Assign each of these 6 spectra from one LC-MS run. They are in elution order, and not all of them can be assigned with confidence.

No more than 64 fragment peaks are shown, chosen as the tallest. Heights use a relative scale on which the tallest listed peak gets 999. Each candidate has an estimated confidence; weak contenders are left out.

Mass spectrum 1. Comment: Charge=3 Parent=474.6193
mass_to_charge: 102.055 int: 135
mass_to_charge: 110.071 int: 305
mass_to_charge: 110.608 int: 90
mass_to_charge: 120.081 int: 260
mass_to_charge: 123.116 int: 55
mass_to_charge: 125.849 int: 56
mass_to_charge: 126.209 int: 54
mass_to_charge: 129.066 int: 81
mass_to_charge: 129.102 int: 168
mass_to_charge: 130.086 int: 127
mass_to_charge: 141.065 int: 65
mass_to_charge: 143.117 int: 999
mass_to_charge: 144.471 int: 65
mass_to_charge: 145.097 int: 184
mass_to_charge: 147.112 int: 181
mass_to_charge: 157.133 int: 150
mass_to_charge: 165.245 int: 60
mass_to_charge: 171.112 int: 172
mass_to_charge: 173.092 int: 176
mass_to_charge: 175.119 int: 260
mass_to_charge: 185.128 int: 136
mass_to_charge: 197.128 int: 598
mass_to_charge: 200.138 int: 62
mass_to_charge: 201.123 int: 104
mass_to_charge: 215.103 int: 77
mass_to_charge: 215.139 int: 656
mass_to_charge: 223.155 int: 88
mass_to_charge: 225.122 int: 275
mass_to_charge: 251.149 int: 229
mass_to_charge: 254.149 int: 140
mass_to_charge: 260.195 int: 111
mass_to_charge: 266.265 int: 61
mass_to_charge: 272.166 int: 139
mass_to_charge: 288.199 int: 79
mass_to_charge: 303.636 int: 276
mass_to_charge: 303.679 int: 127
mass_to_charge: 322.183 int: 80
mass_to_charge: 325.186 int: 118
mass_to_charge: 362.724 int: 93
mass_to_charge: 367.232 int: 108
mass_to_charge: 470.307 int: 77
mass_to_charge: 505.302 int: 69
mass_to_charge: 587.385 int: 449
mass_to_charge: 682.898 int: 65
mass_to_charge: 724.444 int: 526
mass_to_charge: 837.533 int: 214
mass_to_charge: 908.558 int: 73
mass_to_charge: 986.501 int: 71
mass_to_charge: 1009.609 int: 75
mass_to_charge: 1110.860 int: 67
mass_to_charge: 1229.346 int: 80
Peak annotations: y1+ at 175.119, y2+ at 288.199, y4+ at 587.385, y5+ at 724.444, y5++ at 362.724, y6+ at 837.533, y7+ at 908.558, y8+ at 1009.609, y8++ at 505.302, b2-H2O+ at 225.122, a1+ at 102.055, a2+ at 215.139, a3+ at 272.166, internal ALH at 322.183, H immonium at 110.071
Top candidate: ELGITALHIK(+58.01)LR
Assignment confidence: 75%
Close rivals: none of these - 25%
Observed mass: 1420.836 Da

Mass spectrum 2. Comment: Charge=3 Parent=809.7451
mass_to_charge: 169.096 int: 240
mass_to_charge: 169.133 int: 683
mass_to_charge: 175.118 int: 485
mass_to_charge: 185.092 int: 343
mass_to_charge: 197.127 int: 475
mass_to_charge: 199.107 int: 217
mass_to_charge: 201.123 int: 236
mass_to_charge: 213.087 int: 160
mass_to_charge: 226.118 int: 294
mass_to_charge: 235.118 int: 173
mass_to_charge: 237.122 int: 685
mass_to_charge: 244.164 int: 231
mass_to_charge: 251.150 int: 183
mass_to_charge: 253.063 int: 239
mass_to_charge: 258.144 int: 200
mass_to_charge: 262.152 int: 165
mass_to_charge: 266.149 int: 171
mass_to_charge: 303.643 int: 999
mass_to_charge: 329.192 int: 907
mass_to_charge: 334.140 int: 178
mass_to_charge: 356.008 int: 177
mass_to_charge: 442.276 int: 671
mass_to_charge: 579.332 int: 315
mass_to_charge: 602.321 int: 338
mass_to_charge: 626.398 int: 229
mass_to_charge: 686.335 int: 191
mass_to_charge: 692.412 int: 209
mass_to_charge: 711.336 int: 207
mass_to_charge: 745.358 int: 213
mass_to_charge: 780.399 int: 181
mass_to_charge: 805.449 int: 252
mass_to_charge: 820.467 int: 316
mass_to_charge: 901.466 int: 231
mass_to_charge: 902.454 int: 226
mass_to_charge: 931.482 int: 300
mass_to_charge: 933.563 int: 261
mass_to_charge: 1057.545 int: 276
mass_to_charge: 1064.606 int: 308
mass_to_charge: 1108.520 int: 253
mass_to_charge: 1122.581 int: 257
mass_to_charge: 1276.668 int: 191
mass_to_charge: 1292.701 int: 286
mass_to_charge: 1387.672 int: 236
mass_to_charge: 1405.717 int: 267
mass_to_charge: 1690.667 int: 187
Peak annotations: y1+ at 175.118, y3+ at 329.192, y4+ at 442.276, y5+ at 579.332, y6+ at 692.412, y7+ at 820.467, y8+ at 933.563, y9+ at 1064.606, y19++ at 1057.545, y21+++ at 780.399, b2+ at 185.092
Top candidate: SPQDDASSPHLQVMLQIHLPGR isolated at M+1
Assignment confidence: 90%
Calculated monoisotopic mass: 2425.2172 Da; Intensity explained: 31%; Source protein: Retrotransposon-derived protein PEG10 (PEG10, Q86TG7); Observed mass: 2426.213 Da (M+1 peak)

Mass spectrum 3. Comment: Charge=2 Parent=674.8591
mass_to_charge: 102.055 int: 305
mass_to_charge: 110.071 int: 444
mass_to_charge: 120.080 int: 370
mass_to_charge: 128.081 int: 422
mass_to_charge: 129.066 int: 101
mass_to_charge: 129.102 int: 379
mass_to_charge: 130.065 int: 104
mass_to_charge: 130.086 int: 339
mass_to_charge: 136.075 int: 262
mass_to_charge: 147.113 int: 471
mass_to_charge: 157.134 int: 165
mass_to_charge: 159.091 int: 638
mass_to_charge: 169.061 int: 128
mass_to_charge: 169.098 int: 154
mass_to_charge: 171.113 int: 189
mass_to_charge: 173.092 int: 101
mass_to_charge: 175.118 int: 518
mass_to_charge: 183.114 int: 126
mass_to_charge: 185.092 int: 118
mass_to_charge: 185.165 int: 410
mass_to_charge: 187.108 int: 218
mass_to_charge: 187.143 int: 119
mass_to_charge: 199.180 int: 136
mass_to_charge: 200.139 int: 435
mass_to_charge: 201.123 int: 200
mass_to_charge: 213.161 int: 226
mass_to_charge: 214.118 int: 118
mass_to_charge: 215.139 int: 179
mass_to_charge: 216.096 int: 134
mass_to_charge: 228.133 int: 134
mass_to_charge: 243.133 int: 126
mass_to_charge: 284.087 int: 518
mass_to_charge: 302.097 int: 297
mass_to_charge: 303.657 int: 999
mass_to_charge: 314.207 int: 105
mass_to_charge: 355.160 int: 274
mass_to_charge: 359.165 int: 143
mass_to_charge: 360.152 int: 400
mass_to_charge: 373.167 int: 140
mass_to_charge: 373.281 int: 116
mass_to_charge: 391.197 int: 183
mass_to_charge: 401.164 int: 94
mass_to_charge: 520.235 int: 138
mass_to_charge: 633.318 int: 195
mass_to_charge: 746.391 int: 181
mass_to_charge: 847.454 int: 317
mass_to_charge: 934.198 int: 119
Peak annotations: y1+ at 175.118, y3+ at 391.197, y4+ at 520.235, y5+ at 633.318, y6+ at 746.391, y7+ at 847.454, b2+ at 171.113, b4+ at 373.167, b4-H2O+ at 355.160, E immonium at 102.055
Top candidate: VADSKTLLESER isolated at M+1
Assignment confidence: 99%
Calculated monoisotopic mass: 1346.7042 Da; Intensity explained: 20%; Source protein: Ribonuclease H2 subunit A (RNASEH2A, O75792); Observed mass: 1347.704 Da (M+1 peak)

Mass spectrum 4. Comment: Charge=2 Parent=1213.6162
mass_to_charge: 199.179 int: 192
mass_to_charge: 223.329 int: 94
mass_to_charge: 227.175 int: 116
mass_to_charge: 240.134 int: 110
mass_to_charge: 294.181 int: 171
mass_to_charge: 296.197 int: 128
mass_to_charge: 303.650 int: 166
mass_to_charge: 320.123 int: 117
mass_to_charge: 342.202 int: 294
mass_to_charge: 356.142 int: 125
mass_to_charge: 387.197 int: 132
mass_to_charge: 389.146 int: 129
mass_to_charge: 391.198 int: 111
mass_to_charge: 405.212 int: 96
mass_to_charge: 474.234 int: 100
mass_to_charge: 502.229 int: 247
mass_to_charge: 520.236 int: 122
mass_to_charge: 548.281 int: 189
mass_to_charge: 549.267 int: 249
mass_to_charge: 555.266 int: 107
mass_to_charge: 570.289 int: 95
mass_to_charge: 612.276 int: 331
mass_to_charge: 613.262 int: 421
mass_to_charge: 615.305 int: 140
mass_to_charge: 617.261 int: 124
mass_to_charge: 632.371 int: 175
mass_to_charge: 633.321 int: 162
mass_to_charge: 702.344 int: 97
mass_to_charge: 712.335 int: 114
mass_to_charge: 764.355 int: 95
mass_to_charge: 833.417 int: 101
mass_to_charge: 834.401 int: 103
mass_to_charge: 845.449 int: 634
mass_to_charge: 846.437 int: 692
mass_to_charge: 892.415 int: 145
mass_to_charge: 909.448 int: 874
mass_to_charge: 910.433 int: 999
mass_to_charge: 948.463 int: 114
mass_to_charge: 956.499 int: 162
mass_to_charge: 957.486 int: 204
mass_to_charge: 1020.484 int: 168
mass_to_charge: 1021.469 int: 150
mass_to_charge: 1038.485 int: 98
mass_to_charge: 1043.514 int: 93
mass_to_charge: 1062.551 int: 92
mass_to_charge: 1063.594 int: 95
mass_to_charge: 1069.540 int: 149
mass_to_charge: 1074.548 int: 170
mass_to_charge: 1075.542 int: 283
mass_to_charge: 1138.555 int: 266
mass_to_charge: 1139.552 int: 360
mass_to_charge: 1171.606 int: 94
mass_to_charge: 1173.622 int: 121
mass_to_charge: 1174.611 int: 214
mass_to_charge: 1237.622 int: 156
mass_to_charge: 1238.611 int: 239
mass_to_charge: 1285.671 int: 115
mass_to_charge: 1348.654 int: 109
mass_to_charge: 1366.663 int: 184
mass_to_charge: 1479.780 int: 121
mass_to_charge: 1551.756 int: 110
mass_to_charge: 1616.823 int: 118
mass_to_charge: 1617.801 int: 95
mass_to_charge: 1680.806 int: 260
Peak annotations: y2+ at 294.181, y5+ at 613.262, y6+ at 712.335, y8+ at 910.433, y9+ at 1038.485, y10+ at 1139.552, y11+ at 1238.611, y12+ at 1366.663, y15+ at 1680.806, b2+ at 227.175, b3+ at 342.202, b6+ at 633.321, y3-H2O+ at 391.198, y5-CH4SO+ at 549.267, y8-CH4SO+ at 846.437, y8-H2O+ at 892.415, y9-H2O+ at 1020.484, y9-NH3+ at 1021.469, y10-CH4SO+ at 1075.542, y11-CH4SO+ at 1174.611, y12-H2O+ at 1348.654, y15-CH4SO+ at 1616.823, b6-H2O+ at 615.305, b11-NH3+ at 1171.606, a2+ at 199.179, internal DFG at 320.123, internal FGSL at 405.212, internal PTVGM(+15.99) at 502.229, internal PTVGM(+15.99)N(+0.98) at 617.261
Top candidate: LLDFGSLSNLQVTQPTVGM(+15.99)N(+0.98)FK
Assignment confidence: 90%
Calculated monoisotopic mass: 2425.2199 Da; Intensity explained: 53%; Source protein: Small ribosomal subunit protein eS17 (RPS17, P08708); Observed mass: 2425.218 Da

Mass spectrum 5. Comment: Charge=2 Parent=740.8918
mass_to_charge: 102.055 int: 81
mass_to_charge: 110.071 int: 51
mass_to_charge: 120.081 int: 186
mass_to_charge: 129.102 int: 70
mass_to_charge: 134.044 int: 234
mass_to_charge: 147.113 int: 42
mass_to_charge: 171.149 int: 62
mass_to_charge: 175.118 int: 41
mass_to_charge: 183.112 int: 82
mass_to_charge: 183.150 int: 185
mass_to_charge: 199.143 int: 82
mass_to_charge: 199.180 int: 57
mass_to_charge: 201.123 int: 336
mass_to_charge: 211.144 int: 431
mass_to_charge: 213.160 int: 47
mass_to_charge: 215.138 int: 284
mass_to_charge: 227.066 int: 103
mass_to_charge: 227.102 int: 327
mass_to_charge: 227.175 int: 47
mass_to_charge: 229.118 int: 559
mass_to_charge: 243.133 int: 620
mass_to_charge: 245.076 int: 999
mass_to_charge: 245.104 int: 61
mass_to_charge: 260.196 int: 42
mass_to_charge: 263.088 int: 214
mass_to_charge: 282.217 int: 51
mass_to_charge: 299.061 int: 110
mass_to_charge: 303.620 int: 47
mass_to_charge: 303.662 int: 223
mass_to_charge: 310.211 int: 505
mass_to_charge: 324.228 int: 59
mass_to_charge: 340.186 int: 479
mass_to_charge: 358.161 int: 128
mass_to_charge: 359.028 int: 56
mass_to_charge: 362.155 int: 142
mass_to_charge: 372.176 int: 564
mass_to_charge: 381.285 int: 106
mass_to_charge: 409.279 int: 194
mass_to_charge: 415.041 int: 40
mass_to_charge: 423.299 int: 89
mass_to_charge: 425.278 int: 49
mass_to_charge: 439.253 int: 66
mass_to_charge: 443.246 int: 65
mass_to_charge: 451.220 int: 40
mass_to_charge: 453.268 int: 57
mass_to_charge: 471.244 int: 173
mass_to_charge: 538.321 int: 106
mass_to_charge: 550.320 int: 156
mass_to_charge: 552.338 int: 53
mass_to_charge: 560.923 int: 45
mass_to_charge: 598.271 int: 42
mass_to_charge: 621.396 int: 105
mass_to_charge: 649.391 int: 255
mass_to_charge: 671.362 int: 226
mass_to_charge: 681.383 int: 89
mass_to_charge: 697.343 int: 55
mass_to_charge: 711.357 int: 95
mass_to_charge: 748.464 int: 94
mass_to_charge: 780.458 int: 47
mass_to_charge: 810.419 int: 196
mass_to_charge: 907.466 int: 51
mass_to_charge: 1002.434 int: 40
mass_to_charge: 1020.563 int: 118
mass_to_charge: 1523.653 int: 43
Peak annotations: y1+ at 134.044, y2+ at 263.088, y3+ at 362.155, y6+ at 671.362, b2+ at 243.133, b3+ at 372.176, b4+ at 471.244, b6+ at 697.343, b7+ at 810.419, b8+ at 907.466, b9+ at 1020.563, y2-H2O+ at 245.076, a2+ at 215.138, a4+ at 443.246, internal PLV at 310.211, internal LPL at 324.228, internal PEL at 340.186, internal EEV at 358.161, internal PLVV at 409.279, internal VPEL at 439.253, internal ELPL at 453.268, internal PLVVE at 538.321, internal PELPL at 550.320, internal PELPLV at 649.391, E immonium at 102.055
Top candidate: IEEVPELPLVVED
Assignment confidence: 99%
Calculated monoisotopic mass: 1479.7708 Da; Intensity explained: 58%; Source protein: Large ribosomal subunit protein uL4 (RPL4, P36578); Observed mass: 1479.769 Da

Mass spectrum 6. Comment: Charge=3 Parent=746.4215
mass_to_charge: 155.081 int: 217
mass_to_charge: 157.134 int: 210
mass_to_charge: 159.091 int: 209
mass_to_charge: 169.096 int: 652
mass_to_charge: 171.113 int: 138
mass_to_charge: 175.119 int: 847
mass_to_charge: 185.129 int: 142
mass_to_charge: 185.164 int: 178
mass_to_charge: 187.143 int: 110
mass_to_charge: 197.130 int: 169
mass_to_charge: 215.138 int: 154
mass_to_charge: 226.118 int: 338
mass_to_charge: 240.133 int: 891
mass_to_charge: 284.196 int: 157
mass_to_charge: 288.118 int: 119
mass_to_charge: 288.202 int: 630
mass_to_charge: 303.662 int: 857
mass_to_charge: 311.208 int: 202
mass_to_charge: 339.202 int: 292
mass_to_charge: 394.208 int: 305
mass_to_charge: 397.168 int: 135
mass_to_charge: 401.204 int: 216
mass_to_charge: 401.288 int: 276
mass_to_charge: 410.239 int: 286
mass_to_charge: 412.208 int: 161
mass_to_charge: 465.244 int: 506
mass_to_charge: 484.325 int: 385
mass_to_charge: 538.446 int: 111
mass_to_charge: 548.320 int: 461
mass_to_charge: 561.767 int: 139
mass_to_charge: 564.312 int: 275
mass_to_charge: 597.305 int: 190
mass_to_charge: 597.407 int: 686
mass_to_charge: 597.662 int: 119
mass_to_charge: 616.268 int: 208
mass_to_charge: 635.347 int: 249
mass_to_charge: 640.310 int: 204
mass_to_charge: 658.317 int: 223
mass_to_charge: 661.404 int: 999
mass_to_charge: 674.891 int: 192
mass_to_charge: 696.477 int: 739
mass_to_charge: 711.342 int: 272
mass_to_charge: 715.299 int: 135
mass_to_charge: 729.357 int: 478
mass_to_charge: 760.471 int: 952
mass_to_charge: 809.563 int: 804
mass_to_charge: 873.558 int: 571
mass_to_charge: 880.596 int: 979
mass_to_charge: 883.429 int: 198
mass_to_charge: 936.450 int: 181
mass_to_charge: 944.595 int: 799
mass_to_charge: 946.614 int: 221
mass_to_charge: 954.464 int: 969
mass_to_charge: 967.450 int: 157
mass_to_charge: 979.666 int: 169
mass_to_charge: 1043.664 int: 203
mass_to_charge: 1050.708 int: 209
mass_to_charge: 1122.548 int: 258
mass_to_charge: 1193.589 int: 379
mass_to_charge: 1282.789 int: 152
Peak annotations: y1+ at 175.119, y2+ at 288.202, y3+ at 401.288, y4+ at 548.320, y5+ at 661.404, y6+ at 760.471, y7+ at 873.558, y8+ at 944.595, y9+ at 1043.664, y12+ at 1282.789, b2+ at 215.138, b4+ at 401.204, b6+ at 658.317, b7+ at 729.357, b9+ at 883.429, b10+ at 954.464, b12+ at 1122.548, b13+ at 1193.589, y4-CH4SO+ at 484.325, y5-CH4SO+ at 597.407, y6-CH4SO+ at 696.477, y7-CH4SO+ at 809.563, y8-CH4SO+ at 880.596, y9-CH4SO+ at 979.666, b2-H2O+ at 197.130, b6-H2O+ at 640.310, b7-H2O+ at 711.342, b10-H2O+ at 936.450, a2+ at 187.143, internal PG at 155.081, internal AL-CO at 157.134, internal AP at 169.096, internal AV at 171.113, internal AL at 185.129, internal APG at 226.118, internal AAP at 240.133, internal VAL at 284.196, internal TGE at 288.118, internal PAAV at 339.202, internal PGAPA at 394.208, internal PAAVA at 410.239, internal PGAPAA at 465.244, W immonium at 159.091
Top candidate: LTGEWAAPGAPAAVALVLM(+15.99)LLR isolated at M+1
Assignment confidence: 99%
Calculated monoisotopic mass: 2235.2449 Da; Intensity explained: 83%; Source protein: Tumor suppressor ARF (CDKN2A, Q8N726); Observed mass: 2236.243 Da (M+1 peak)

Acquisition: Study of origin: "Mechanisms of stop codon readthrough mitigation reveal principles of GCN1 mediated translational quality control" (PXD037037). The study's record names Caenorhabditis elegans and Homo sapiens. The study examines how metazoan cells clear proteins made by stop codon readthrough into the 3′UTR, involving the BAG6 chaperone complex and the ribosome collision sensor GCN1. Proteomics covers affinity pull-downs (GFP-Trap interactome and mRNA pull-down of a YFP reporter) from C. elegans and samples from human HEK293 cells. Proteins were cut into peptides with trypsin. Setup: Q Exactive HF, HCD.